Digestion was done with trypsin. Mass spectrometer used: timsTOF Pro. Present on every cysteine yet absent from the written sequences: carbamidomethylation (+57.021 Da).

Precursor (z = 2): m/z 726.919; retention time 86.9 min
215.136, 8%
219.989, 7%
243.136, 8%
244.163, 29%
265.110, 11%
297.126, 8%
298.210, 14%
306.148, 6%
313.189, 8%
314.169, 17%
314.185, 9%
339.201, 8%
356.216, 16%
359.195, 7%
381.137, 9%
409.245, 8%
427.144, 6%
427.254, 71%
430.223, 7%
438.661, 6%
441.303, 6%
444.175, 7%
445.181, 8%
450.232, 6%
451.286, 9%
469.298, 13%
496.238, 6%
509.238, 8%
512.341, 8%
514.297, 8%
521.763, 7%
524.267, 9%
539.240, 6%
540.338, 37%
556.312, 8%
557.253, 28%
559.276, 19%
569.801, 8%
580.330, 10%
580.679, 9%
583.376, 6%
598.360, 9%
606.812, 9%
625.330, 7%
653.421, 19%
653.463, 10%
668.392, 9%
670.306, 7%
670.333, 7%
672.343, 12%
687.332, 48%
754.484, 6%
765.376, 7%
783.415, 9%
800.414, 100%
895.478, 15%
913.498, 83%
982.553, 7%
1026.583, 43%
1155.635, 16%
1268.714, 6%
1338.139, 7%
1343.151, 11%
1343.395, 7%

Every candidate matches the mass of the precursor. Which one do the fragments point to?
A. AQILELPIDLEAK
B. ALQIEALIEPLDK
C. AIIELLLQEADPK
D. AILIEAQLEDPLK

C - AIIELLLQEADPK.

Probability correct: 0.99
Ion assignments:
- internal IE, 243.14
- y2, 244.16
- b3, 298.21
- internal IIE, 356.22
- y3, 359.20
- b4-H2O, 409.25
- b4, 427.25
- y4, 430.22
- internal QEAD, 444.18
- a5, 512.34
- b5, 540.34
- y5, 559.28
- y10-NH3²⁺, 569.80
- b6, 653.42
- y6-NH3, 670.31
- y6, 687.33
- y7, 800.41
- y8-H2O, 895.48
- y8, 913.50
- y9, 1026.58
- y10, 1155.64
- y11, 1268.71